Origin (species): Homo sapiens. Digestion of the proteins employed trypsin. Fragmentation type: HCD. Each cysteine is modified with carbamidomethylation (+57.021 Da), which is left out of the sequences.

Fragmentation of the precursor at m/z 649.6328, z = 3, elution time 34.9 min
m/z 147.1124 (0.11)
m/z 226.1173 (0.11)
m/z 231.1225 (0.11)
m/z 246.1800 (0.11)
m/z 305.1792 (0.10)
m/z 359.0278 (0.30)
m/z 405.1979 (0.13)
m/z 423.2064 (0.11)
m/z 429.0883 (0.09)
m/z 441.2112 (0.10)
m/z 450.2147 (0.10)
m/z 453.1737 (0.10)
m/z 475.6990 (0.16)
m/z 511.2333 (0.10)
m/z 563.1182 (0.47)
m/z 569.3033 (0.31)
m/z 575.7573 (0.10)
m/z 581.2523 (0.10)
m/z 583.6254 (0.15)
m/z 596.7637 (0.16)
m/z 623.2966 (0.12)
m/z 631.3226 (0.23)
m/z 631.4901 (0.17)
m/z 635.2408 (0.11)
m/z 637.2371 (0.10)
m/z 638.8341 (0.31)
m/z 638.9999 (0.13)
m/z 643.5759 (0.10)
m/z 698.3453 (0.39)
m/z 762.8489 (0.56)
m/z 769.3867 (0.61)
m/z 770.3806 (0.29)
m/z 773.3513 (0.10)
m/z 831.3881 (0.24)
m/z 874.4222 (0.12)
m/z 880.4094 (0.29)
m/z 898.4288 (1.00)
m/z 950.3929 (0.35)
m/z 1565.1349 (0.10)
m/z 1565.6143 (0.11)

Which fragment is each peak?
[(898.4288, "y8"), (769.3867, "y7"), (762.8489, "y14++"), (698.3453, "y6"), (950.3929, "b8"), (569.3033, "y5"), (880.4094, "y8-H2O"), (831.3881, "y15++"), (475.6990, "b8++"), (405.1979, "b3-H2O"), (423.2064, "b3"), (147.1124, "y1"), (246.1800, "y2"), (441.2112, "y8-NH3++"), (453.1737, "int(EGHE)"), (581.2523, "b10-NH3++")]

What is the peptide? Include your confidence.
- [Carbamyl]-NKHPDEDAVEAEGHEVK [99%]

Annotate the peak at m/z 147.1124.
m/z 147.1124 is labelled y1, which refers to the last residue (K), charge 1+.

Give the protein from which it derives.
Serine/threonine-protein phosphatase 4 regulatory subunit 2 (PPP4R2, Q9NY27), residues 230 to 246.

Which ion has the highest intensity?
You are looking at y8 at m/z 898.4288, which corresponds to the last 8 residues (EAEGHEVK), charge 1+.

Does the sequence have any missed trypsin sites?
Yes, 1; the enzyme did not cut after K2.